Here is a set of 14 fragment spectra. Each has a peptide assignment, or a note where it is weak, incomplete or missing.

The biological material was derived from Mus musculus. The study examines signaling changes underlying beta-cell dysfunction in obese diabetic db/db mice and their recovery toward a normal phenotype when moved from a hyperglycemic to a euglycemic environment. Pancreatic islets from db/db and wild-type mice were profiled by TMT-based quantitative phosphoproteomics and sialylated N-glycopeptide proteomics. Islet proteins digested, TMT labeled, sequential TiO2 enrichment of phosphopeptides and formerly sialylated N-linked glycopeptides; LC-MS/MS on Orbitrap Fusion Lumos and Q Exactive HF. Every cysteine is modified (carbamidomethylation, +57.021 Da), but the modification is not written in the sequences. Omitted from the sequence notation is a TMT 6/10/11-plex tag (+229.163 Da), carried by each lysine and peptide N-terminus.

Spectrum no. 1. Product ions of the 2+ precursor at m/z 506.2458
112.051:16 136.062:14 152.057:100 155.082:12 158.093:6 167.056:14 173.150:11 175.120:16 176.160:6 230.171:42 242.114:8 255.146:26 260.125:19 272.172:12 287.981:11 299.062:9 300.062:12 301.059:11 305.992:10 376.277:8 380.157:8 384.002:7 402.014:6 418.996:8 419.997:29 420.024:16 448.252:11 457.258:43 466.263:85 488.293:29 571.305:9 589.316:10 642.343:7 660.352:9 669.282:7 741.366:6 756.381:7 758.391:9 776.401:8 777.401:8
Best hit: S(+79.97)SANAPR
Conf.: 70%
Lower-ranked matches: SS(+79.97)ANAPR [30%]
The peaks do not settle the modification site.
From protein: Serine/arginine repetitive matrix protein 3 (Srrm3, Q80WV7)
Interpreted peaks, assuming the first: 158.093 is y1-17, 175.120 is y1, 230.171 is tag ion, 255.146 is y2-17, 272.172 is y2, 457.258 is y4, 571.305 is b4-98, 642.343 is b5-98, 669.282 is b4

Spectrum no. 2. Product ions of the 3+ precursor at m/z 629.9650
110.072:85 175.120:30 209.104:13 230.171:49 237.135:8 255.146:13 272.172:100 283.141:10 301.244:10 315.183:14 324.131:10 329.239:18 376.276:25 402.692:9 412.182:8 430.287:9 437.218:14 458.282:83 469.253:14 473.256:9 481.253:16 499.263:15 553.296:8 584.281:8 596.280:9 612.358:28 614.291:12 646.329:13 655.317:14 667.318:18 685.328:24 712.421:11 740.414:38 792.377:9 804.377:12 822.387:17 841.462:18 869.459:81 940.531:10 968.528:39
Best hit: VEPGQEVHADASS(+79.97)PR
Conf.: 90%
Lower-ranked matches: VEPGQEVHADAS(+79.97)SPR [5%]
The peaks do not settle the modification site.
Modifications: phosphorylation on S13
Order not shown by the fragments: P3-G4, A9-D10, A11-S13
Interpreted peaks, assuming the first: 110.072 is Imm-H, 175.120 is y1, 209.104 is int HA, 230.171 is tag ion, 237.135 is int VH, 255.146 is y2-17, 272.172 is y2, 283.141 is int PGQ, 301.244 is a1, 324.131 is int HAD, 329.239 is b1, 412.182 is int EPGQ, 430.287 is a2, 437.218 is int EVHA, 458.282 is b2, 499.263 is y5-98, 553.296 is b8(2+), 612.358 is b4, 614.291 is y6-98, 646.329 is b10(2+), 685.328 is y7-98, 712.421 is a5, 740.414 is b5, 822.387 is y8-98, 841.462 is a6, 869.459 is b6, 940.531 is a7, 968.528 is b7

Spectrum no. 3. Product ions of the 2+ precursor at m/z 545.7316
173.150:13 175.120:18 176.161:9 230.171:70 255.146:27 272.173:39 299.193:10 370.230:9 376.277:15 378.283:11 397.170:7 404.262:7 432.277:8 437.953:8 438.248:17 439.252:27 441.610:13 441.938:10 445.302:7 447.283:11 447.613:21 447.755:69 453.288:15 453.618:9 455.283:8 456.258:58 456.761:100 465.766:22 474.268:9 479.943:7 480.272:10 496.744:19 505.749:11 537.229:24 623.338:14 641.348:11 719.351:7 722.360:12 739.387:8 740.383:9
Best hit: S(+79.97)S(+79.97)ASPPR
Conf.: 85%
Lower-ranked matches: S(+79.97)SAS(+79.97)PPR [5%]; S(+79.97)S(+79.97)APSPR [5%]
Modifications: phosphorylation on S1 and phosphorylation on S2
From protein: Negative elongation factor E (Nelfe, P19426)
Order not shown by the fragments: S2-A3, S4-P5
Interpreted peaks, assuming the first: 175.120 is y1, 230.171 is tag ion, 255.146 is y2-17, 272.173 is y2, 397.170 is b1, 438.248 is y4-18, 456.258 is y4, 496.744 is prec-98(2+), 537.229 is prec-17(2+)

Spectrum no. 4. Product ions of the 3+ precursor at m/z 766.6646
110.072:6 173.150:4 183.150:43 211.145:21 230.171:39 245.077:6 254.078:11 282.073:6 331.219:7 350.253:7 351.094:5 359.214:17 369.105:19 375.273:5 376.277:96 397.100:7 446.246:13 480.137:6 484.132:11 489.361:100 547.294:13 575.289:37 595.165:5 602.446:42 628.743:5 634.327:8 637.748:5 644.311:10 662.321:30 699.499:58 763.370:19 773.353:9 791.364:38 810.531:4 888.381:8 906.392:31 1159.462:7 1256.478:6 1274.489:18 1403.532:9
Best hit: ESESEDS(+79.97)S(+79.97)DDEPLIK
Conf.: 99%
Modifications: phosphorylation on S7 and phosphorylation on S8
From protein: Protein DEK (Dek, Q7TNV0)
Order not shown by the fragments: S7-E11
Interpreted peaks: 183.150 is int PL-28, 211.145 is int PL, 230.171 is tag ion, 245.077 is int ED, 331.219 is a1, 350.253 is y4(2+), 359.214 is b1, 376.277 is y1, 446.246 is b2, 489.361 is y2, 547.294 is a3, 575.289 is b3, 602.446 is y3, 634.327 is a4, 644.311 is b4-18, 662.321 is b4, 699.499 is y4, 763.370 is a5, 773.353 is b5-18, 791.364 is b5, 810.531 is y5-18, 888.381 is b6-18, 906.392 is b6

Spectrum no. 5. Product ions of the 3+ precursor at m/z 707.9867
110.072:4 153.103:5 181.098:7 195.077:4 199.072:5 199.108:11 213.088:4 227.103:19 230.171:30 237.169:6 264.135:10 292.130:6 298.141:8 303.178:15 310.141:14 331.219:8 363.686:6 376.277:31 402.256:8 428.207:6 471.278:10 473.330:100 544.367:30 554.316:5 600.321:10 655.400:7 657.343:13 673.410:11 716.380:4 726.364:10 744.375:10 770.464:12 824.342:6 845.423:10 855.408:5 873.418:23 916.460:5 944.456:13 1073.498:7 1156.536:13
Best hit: TAS(+79.97)EGSEAET(+79.97)PEAPK
Conf.: 98%
Modifications: phosphorylation on S3 and phosphorylation on T10
From protein: La-related protein 7 (Larp7, Q05CL8)
Order not shown by the fragments: S3-T10
Interpreted peaks: 199.108 is int PE-28, 227.103 is int PE, 230.171 is tag ion, 237.169 is y2(2+), 298.141 is int PEA, 331.219 is b1, 376.277 is y1, 402.256 is b2, 471.278 is b3-98, 473.330 is y2, 544.367 is y3, 600.321 is b4-98, 655.400 is y4-18, 657.343 is b5-98, 673.410 is y4, 744.375 is b6-98, 770.464 is y5, 824.342 is b6-18, 873.418 is b7-98, 944.456 is b8-98, 1073.498 is b9-98

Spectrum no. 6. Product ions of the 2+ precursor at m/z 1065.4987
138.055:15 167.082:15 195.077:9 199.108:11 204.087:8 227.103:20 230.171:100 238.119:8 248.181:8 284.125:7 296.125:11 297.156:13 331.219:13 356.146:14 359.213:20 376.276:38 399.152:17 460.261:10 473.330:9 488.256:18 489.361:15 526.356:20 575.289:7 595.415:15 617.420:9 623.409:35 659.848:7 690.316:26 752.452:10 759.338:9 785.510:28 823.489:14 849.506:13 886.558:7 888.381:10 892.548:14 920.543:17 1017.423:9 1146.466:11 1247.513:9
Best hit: EESDS(+79.97)EEETPAQIK
Conf.: 98%
Modifications: phosphorylation on S5
From protein: Treacle protein (Tcof1, O08784)
Order not shown by the fragments: S5-E8, P10-A11
Interpreted peaks: 230.171 is tag ion, 297.156 is int PAQ, 331.219 is a1, 359.213 is b1, 376.276 is y1, 460.261 is a2, 488.256 is b2, 489.361 is y2, 575.289 is b3, 617.420 is y3, 690.316 is b4, 759.338 is b5-98, 785.510 is y5, 886.558 is y6, 888.381 is b6-98, 1017.423 is b7-98, 1146.466 is b8-98, 1247.513 is b9-98

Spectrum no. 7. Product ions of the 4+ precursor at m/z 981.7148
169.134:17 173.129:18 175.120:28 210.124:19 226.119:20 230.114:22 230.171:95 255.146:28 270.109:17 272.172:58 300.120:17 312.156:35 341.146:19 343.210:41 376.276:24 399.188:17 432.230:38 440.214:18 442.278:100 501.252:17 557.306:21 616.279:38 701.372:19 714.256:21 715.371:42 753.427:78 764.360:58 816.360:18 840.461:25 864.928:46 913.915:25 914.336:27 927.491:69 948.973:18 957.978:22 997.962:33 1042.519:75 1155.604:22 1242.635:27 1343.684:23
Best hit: none found

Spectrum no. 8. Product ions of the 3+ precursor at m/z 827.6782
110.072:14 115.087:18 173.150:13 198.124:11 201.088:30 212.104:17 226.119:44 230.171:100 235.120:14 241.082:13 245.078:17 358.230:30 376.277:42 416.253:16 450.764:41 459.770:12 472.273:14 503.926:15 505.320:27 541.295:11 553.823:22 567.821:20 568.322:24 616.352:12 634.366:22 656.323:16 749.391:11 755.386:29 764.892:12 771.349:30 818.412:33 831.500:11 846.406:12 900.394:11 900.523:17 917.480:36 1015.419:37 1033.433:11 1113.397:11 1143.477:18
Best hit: QNS(+79.97)DDEDQPQVS(+79.97)DEEK
Conf.: 99%
Modifications: phosphorylation on S3 and phosphorylation on S12
From protein: RNA polymerase-associated protein LEO1 (Leo1, Q5XJE5)
Order not shown by the fragments: S3-D7, Q8-S12
Interpreted peaks: 198.124 is int QP-28, 226.119 is int QP, 230.171 is tag ion, 245.078 is int DE, 358.230 is b1, 376.277 is y1, 472.273 is b2, 505.320 is y2, 541.295 is b3-98, 616.352 is y3-18, 634.366 is y3, 656.323 is b4-98, 749.391 is y4, 771.349 is b5-98, 818.412 is y5-98, 900.394 is b6-98, 917.480 is y6-98, 1113.397 is b7

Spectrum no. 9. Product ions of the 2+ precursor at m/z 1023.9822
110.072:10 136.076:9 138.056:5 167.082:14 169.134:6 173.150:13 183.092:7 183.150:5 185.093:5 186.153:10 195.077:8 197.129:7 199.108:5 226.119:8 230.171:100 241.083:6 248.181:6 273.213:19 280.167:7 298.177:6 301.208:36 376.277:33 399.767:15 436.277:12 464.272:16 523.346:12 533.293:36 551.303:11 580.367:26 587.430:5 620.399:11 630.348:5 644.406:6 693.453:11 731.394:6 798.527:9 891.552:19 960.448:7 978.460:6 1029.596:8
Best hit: AYS(+79.97)PTCS(+79.97)PTLGFK
Conf.: 60%
Lower-ranked matches: AYSPT(+79.97)CS(+79.97)PTLGFK [25%]; something else [15%]
The peaks do not settle the modification site.
From protein: Transcription factor Gibbin (Ahdc1, Q6PAL7)
Interpreted peaks, assuming the first: 136.076 is Imm-Y, 199.108 is int PT, 230.171 is tag ion, 273.213 is a1, 301.208 is b1, 376.277 is y1, 436.277 is a2, 464.272 is b2, 523.346 is y2, 533.293 is b3-98, 580.367 is y3, 630.348 is b4-98, 693.453 is y4, 731.394 is b5-98, 891.552 is y6

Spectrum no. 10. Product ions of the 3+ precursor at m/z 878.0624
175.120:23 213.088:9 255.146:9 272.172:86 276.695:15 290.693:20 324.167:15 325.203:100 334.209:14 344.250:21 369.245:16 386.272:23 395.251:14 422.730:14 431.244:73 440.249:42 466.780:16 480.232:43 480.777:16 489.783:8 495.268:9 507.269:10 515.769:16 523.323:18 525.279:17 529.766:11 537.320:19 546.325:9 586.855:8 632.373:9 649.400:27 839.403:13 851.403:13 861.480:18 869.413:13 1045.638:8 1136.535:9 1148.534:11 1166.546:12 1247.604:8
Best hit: RPPS(+79.97)PDVIVLS(+79.97)DSEQPSS(+79.97)PR
Conf.: 90%
Lower-ranked matches: RPPS(+79.97)PDVIVLS(+79.97)DSEQPS(+79.97)SPR [5%]
The peaks do not settle the modification site.
Modifications: phosphorylation on S4, phosphorylation on S11 and phosphorylation on S18
From protein: Transcriptional repressor p66 alpha (Gatad2a, Q8CHY6)
Order not shown by the fragments: S4-D6, I8-S18
Interpreted peaks, assuming the first: 175.120 is y1, 213.088 is int PD, 255.146 is y2-17, 272.172 is y2, 290.693 is b3(2+), 325.203 is b4-98(2+), 386.272 is b1, 431.244 is b6-98(2+), 480.232 is b6(2+), 480.777 is b7-98(2+), 525.279 is y5-98, 529.766 is b7(2+), 537.320 is b8-98(2+), 586.855 is b9-98(2+), 649.400 is b4-98, 861.480 is b6-98, 869.413 is y8-98

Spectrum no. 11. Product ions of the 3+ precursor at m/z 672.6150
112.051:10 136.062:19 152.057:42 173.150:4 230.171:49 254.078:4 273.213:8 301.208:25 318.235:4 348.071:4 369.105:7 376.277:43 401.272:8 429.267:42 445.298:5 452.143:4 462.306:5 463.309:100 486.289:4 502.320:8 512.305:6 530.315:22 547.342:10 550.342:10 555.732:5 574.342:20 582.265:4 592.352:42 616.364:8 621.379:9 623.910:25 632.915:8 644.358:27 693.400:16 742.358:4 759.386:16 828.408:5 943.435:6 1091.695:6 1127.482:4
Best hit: AQTNDS(+79.97)DS(+79.97)DTESK
Conf.: 98%
Modifications: phosphorylation on S6 and phosphorylation on S8
From protein: Chromodomain-helicase-DNA-binding protein 2 (Chd2, E9PZM4)
Order not shown by the fragments: S6-D9
Interpreted peaks: 230.171 is tag ion, 273.213 is a1, 301.208 is b1, 376.277 is y1, 401.272 is a2, 429.267 is b2, 445.298 is y2-18, 463.309 is y2, 502.320 is a3, 512.305 is b3-18, 530.315 is b3, 574.342 is y3-18, 592.352 is y3, 616.364 is a4, 644.358 is b4, 693.400 is y4, 742.358 is b5-17, 759.386 is b5, 828.408 is b6-98, 943.435 is b7-98

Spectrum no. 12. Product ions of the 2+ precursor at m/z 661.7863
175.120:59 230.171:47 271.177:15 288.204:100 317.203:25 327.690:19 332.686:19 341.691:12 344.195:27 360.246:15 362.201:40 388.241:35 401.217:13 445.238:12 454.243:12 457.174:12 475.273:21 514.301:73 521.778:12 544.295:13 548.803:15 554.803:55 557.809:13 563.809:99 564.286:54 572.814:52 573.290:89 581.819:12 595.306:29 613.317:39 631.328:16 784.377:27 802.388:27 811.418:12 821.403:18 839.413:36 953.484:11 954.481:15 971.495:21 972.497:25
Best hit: SASS(+79.97)S(+79.97)PEIR
Conf.: 95%
Modifications: phosphorylation on S4 and phosphorylation on S5
From protein: Serine/arginine repetitive matrix protein 2 (Srrm2, Q8BTI8)
Order not shown by the fragments: P6-E7
Interpreted peaks: 175.120 is y1, 230.171 is tag ion, 271.177 is y2-17, 288.204 is y2, 317.203 is b1, 360.246 is a2, 388.241 is b2, 475.273 is b3, 514.301 is y4, 544.295 is b4-98

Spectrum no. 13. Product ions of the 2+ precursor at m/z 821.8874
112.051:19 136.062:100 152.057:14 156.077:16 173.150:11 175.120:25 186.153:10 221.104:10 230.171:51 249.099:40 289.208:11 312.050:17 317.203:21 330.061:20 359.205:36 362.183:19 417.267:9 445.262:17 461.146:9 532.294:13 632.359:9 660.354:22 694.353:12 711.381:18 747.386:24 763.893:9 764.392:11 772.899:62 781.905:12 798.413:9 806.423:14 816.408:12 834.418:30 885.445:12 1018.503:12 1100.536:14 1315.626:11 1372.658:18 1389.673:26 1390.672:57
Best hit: SQSQSSPSVS(+79.97)PSR
Conf.: 95%
Modifications: phosphorylation on S10
From protein: E3 ubiquitin-protein ligase RBBP6 (Rbbp6, P97868)
Order not shown by the fragments: P7-S8, V9-S10, P11-S12
Interpreted peaks: 175.120 is y1, 230.171 is tag ion, 289.208 is a1, 317.203 is b1, 359.205 is y3, 417.267 is a2, 445.262 is b2, 532.294 is b3, 632.359 is a4, 660.354 is b4, 711.381 is y7-98, 747.386 is b5, 772.899 is prec-98(2+), 798.413 is y8-98, 806.423 is a6, 816.408 is b6-18, 834.418 is b6, 885.445 is y9-98, 1018.503 is b8, 1100.536 is b9-17

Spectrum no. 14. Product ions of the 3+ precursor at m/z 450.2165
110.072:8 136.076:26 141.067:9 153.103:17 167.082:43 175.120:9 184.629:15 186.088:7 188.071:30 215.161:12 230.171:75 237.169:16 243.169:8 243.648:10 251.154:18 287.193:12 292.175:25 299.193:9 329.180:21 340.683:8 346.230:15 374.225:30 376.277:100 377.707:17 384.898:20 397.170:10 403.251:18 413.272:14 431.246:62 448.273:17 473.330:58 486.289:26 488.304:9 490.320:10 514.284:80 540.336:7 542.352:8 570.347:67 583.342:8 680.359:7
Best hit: GSGT(+79.97)PS(+79.97)PK
Conf.: 99%
Modifications: phosphorylation on T4 and phosphorylation on S6
Order not shown by the fragments: T4-S6
Interpreted peaks: 230.171 is tag ion, 237.169 is y2(2+), 287.193 is b1, 346.230 is a2, 374.225 is b2, 376.277 is y1, 403.251 is a3, 431.246 is b3, 473.330 is y2, 514.284 is b4-98, 542.352 is y3-98